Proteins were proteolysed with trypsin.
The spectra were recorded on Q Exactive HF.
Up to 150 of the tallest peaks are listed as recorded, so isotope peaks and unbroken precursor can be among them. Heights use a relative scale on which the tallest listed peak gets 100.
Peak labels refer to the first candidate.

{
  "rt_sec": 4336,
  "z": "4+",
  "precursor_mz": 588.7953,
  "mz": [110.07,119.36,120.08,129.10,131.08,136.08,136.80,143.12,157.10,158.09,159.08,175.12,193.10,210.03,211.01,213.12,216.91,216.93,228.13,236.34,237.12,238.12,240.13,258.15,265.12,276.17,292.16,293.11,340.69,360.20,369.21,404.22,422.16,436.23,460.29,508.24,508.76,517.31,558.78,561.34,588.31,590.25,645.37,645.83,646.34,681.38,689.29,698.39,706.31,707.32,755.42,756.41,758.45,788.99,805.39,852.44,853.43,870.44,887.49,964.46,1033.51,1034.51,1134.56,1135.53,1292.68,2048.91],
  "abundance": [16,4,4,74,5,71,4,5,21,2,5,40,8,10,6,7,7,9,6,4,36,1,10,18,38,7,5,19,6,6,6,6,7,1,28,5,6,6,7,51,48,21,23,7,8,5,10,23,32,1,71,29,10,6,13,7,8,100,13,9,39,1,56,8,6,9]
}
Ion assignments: 175.12 -> y1, 276.17 -> y2, 460.29 -> y4, 561.34 -> y5, 698.39 -> y6, 755.42 -> y7, 870.44 -> y8, 1033.51 -> y9, 1134.56 -> y10, 645.83 -> y12++, 292.16 -> b2, 706.31 -> b6, 805.39 -> b7, 158.09 -> y1-NH3, 340.69 -> y6-H2O++, 369.21 -> y7-H2O++, 852.44 -> y8-H2O, 558.78 -> y10-H2O++, 689.29 -> b6-NH3, 129.10 -> int VG-CO, 131.08 -> int SA-CO, 157.10 -> int VG, 159.08 -> int SA, 228.13 -> int AVG, 237.12 -> int TY-CO, 240.13 -> int VSA-H2O, 258.15 -> int VSA, 265.12 -> int TY, 110.07 -> immonium H, 136.08 -> immonium Y, 707.32 -> b6 iso1, 1034.51 -> y9 iso1
Putative peptide: KYS(+27.99)QGNVSAVGVTYDGHTALTR
Posterior probability: 0.65
Next best: (+27.99)-KYSQGNVSAVGVTYDGHTALTR (prob. 0.15)
Measured neutral mass: 2351.152 Da